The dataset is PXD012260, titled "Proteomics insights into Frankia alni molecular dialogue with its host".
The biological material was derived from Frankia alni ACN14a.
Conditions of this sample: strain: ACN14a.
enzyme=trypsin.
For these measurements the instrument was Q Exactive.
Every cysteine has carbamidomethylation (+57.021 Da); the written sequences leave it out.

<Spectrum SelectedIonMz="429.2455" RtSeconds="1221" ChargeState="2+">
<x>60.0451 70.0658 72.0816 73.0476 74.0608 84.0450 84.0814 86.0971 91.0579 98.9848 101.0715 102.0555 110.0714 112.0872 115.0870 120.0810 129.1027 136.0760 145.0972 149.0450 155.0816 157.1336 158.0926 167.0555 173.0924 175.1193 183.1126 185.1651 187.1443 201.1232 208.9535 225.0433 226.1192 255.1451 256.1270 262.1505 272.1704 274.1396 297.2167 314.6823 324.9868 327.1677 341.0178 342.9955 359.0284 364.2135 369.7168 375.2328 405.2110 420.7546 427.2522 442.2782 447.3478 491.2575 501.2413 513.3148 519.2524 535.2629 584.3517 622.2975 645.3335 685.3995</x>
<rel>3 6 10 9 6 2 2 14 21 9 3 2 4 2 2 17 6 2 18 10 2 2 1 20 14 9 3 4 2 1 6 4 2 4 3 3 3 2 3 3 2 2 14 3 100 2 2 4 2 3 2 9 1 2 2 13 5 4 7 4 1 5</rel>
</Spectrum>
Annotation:
70.07	imm. P
74.06	a1
86.10	imm. L/I
112.09	imm. R-17
145.10	a2
155.08	b2-18
158.09	y1-17
173.09	b2
175.12	y1
255.15	y2-17
256.13	b3-18
272.17	y2
274.14	b3
327.17	b4-18
369.72	y8-18^2
442.28	y4
513.31	y5
584.35	y6
685.40	y7
Call: TATAAGLPR
Conf.: confident
Theoretical neutral mass: 856.4767 Da
Explained intensity: 29%
Backbone bonds with an ion: 6 of 8
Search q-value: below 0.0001
Taxon: Frankia alni
Residues the ladder does not order: T1-A2, G6-L7